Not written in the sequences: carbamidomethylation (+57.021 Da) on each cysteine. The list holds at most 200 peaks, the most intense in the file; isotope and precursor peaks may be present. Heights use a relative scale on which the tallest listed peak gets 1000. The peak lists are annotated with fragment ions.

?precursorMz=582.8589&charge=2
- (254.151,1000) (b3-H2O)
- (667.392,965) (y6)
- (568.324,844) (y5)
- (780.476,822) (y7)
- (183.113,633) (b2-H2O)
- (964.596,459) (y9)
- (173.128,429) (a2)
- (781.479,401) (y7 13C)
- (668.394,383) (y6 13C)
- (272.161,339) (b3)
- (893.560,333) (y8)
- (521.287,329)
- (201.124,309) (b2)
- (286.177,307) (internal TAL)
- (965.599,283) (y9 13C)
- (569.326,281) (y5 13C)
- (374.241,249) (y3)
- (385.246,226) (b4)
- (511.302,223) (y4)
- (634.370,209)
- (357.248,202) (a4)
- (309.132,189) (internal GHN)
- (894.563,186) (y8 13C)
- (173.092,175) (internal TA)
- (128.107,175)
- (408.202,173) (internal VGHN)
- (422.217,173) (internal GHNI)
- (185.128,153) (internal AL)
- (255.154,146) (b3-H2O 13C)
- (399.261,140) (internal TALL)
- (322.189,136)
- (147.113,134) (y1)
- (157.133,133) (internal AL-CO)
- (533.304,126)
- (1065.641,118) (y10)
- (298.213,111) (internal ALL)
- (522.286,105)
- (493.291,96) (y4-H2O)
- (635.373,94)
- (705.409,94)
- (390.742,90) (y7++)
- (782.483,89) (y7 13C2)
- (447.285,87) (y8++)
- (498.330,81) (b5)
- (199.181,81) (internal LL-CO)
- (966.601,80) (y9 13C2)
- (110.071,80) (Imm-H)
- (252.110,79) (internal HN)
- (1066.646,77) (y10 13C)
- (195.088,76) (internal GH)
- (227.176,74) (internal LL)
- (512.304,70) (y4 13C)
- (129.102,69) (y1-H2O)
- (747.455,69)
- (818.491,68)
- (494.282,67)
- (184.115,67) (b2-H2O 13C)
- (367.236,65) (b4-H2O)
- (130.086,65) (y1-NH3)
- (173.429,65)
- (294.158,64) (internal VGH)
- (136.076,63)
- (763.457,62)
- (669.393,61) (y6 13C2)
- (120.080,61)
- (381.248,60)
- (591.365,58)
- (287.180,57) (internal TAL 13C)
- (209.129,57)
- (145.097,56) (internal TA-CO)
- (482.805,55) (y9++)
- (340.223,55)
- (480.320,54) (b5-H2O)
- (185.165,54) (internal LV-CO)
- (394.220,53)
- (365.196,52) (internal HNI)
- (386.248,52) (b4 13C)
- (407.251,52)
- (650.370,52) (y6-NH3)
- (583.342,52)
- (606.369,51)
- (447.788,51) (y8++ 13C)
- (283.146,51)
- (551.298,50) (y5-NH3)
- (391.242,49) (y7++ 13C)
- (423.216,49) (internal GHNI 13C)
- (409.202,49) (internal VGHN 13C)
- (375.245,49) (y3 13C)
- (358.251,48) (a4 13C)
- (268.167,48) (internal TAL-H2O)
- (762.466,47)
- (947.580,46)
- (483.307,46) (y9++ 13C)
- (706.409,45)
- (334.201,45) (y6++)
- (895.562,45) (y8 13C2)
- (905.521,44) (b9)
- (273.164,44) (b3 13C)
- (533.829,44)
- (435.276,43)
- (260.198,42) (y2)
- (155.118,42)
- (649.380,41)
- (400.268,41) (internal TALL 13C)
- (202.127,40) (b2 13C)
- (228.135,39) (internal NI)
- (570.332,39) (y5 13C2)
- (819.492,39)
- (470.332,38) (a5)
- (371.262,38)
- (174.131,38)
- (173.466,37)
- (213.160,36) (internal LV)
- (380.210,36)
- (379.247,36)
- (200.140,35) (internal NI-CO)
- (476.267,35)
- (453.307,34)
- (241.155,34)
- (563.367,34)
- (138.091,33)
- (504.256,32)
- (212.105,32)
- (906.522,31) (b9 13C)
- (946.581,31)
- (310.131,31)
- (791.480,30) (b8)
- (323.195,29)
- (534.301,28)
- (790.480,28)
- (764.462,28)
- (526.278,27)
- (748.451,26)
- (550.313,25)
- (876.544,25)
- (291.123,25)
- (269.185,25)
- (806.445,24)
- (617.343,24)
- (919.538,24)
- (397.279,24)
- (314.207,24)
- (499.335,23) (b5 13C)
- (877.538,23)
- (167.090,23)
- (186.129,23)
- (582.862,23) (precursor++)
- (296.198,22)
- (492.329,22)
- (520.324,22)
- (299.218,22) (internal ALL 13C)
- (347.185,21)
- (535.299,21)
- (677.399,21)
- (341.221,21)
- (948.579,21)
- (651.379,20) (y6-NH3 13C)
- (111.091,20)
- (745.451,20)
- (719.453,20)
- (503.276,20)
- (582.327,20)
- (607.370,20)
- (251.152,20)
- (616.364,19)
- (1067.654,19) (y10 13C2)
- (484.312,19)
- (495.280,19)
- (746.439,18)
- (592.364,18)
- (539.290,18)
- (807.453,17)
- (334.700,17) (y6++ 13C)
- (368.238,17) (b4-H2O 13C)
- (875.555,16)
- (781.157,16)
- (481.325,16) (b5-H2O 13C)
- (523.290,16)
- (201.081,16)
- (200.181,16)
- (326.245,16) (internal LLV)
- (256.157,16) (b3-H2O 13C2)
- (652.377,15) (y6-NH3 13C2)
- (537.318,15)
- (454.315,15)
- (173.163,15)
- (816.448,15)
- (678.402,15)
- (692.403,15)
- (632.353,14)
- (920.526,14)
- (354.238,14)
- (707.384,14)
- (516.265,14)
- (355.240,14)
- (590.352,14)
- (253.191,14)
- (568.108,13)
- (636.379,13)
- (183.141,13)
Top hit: VTALLVGHNIK - high, 99%
Elemental formula: C53H93N15O14
Monoisotopic mass: 1163.7026 Da
Cleavages seen: 10 of 10
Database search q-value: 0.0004
Protein match: Electron transfer flavoprotein FAD-binding domain protein (etfA, D5RDU7)
Position in protein: 96-106
Precursor neutral mass: 1163.703 Da
Order not fixed by the main ion series: none

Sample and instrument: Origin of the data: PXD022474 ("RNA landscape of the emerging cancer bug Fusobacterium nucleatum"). The sample was prepared from Fusobacterium nucleatum subsp. nucleatum ATCC 23726. Conditions of this sample: strain: ATCC 23726. Digestion: trypsin. Mass spectrometer: Orbitrap Fusion. Fragmentation method: HCD.